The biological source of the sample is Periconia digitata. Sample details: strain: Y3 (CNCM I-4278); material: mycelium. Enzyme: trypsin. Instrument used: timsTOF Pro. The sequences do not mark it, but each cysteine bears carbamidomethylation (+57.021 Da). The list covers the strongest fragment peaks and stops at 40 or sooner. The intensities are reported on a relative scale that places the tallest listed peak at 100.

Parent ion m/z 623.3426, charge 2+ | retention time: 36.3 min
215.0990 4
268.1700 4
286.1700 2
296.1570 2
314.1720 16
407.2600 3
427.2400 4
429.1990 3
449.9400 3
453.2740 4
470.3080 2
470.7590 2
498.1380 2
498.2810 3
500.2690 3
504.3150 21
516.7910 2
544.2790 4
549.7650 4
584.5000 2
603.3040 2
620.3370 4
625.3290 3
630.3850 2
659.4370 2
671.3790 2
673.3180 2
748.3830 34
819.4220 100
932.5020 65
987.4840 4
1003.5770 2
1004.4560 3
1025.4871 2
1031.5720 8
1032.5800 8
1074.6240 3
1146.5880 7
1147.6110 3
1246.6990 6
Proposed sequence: VDVLAEDPFLK
How sure: 0.90
Calculated monoisotopic mass: 1244.6653 Da
Mass error: +4.3 ppm
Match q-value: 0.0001
Species: Periconia digitata
Neutral mass: 1244.671 Da
Peak assignments: {"y(7)": 819.42, "y(8)": 932.50, "y(6)": 748.38, "y(4)": 504.32, "b(3)": 314.17, "y(9) 13C": 1032.58, "y(9)": 1031.57, "y(10)": 1146.59, "b(2)": 215.10, "b(5)": 498.28, "y(3)": 407.26, "b(3)-H2O": 296.16, "a(3)": 286.17}